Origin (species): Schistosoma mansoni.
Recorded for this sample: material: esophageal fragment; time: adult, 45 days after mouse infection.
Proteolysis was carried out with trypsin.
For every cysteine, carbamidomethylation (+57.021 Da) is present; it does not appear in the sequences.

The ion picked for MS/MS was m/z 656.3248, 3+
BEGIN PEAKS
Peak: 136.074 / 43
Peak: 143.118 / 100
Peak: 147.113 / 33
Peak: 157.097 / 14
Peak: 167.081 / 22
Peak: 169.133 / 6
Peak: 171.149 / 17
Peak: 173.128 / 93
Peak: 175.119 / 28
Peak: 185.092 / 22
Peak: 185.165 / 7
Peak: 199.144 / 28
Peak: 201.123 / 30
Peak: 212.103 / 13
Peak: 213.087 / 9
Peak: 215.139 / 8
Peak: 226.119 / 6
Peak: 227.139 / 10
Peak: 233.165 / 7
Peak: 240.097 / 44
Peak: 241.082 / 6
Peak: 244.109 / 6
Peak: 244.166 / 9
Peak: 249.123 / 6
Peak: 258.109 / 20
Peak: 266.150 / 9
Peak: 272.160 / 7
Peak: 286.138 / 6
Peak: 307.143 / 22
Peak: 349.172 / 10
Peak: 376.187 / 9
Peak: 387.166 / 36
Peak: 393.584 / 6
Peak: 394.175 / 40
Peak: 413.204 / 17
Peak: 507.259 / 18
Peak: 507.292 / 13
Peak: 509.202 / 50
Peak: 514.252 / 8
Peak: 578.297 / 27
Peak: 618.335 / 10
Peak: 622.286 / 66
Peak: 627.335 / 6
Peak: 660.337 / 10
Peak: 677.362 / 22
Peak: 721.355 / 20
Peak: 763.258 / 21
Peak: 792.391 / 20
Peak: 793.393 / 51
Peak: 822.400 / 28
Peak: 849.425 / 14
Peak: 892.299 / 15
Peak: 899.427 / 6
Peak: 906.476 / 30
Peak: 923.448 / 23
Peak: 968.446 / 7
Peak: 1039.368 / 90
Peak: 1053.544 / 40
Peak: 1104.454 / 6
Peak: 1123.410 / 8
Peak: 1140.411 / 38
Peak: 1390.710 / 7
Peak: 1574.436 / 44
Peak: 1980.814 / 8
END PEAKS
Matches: {"SLPSVETLGCTTVICSDK": 0.90}
Modified residues: only the fixed ones
Chemical formula: C81H139N21O31S2
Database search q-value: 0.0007
Species: Schistosoma mansoni
Neutral mass: 1965.953 Da
Stretches of unproven order: S1-L2, P3-C10, S16-D17
Fragment annotation: 147.113 -> y1, 173.128 -> a2, 201.123 -> b2, 272.160 -> internal-TLG, 349.172 -> y3, 413.204 -> internal-PSVE, 509.202 -> y4, 514.252 -> internal-PSVET, 622.286 -> y5, 627.335 -> internal-PSVETL, 721.355 -> y6, 822.400 -> y7, 923.448 -> y8